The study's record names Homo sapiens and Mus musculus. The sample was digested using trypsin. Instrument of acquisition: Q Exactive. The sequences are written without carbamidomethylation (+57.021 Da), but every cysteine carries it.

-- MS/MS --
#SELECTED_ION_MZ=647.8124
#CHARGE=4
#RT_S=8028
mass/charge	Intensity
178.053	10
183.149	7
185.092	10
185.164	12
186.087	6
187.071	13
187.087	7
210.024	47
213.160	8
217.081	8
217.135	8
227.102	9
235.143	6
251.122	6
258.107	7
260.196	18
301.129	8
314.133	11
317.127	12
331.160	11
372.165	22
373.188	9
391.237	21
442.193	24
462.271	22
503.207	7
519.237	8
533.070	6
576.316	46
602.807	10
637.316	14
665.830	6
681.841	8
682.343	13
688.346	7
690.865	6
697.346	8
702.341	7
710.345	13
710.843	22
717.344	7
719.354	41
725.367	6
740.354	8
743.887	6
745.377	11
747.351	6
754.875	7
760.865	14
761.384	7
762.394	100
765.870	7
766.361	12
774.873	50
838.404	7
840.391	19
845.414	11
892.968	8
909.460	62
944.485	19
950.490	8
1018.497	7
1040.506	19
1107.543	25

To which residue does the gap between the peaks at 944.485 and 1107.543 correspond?
The distance between the peaks is 163.058, which fits the residue mass of tyrosine (Y), 163.063.

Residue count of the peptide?
Residues: 21.

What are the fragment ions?
260.196 is y2 +LK, 391.237 is y3 +M, 462.271 is y4 +A, 576.316 is y5 +N, 762.394 is y6 +W, 909.460 is y7 +F, 1040.506 is y8 +M, 187.071 is b2 +AD, 845.414 is b7, 944.485 is b8 +V, 1107.543 is b9 +Y, 602.807 is b10^2 +P, 710.843 is b12^2 +SE, 774.873 is b13^2 +Q, 840.391 is b14^2 +M, 745.377 is y6-NH3, 373.188 is y6-NH3^2, 637.316 is b11-H2O^2, 765.870 is b13-H2O^2, 766.361 is b13-NH3^2, 185.092 is internal-PS, 186.087 is internal-NA, 217.081 is internal-SE, 258.107 is internal-EQ, 301.129 is internal-WN, 314.133 is internal-PSE, 317.127 is internal-NAM, 372.165 is internal-WNA, 442.193 is internal-PSEQ, 503.207 is internal-WNAM, 519.237 is internal-FWNA

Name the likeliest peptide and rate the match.
ADSEKKWVYPSEQMFWNAMLK
Estimated confidence: 99%

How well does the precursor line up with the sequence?
Calculated m/z 647.8133 implies an error of -1.3 ppm.

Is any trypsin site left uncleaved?
Count: 2. Location: after K5 and K6.

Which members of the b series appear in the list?
b2, b7, b8, b9, b10, b12, b13 and b14.